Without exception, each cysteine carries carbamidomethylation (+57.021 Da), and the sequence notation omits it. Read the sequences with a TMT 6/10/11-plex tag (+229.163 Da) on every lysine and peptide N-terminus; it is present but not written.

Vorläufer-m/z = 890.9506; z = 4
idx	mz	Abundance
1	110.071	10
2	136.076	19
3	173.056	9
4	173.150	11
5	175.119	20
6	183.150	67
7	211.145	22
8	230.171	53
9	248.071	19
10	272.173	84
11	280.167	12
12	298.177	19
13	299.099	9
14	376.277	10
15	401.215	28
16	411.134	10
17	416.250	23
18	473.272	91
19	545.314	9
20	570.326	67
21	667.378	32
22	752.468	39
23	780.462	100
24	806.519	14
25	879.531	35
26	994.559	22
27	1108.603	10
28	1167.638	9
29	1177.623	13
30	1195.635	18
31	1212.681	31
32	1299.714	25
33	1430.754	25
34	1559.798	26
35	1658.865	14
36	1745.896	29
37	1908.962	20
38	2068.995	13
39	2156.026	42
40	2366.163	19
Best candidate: WGPPLVDGGSPISCYSVEMSPIEKDEPR - 0.99
PTMs: only the fixed ones; Elemental formula: C152[13C]8H248N36[15N]2O49S2; Calculated mass: 3559.7733 Da; Precursor error: +0.0 ppm; Protein match: Fibronectin type-III domain-containing protein 3A (FNDC3A, Q9Y2H6); Protein positions: 683-710; Protein's organism: Homo sapiens
Fragment annotation: 175.119: y1+, 272.173: y2+, 401.215: y3+, 1212.681: y8+, 1299.714: y9+, 1430.754: y10+, 1559.798: y11+, 1658.865: y12+, 1745.896: y13+, 1908.962: y14+, 2068.995: y15+, 2156.026: y16+, 2366.163: y18+, 416.250: b1+, 473.272: b2+, 570.326: b3+, 667.378: b4+, 780.462: b5+, 879.531: b6+, 994.559: b7+, 1108.603: b9+, 1195.635: b10+, 1177.623: b10-H2O+, 752.468: a5+, 1167.638: a10+, 173.056: DG internal, 183.150: PL-CO internal, 211.145: PL internal, 248.071: SC internal, 280.167: SPI-H2O internal, 298.177: SPI internal, 411.134: SCY internal, 136.076: immonium Y, 230.171: cleaved tag

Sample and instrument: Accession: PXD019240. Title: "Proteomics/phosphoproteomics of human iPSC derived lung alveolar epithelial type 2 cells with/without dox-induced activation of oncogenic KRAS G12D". Source organism: Homo sapiens. Experimental condition: strain: iPSC line with NKX2-1 GFP and SFTPC tdTomato reporters; material: iPSC-derived alveolar epithelial type 2 cells; genotype: doxycycline-inducible KRAS G12D in AAVS1; extract: whole proteome; tmt mix: doxycycline vs vehicle. Enzyme used for proteolysis: trypsin. Spectra were acquired on Q Exactive HF-X. Fragment m/z values are singly charged equivalents where a charge could be assigned, and as recorded otherwise.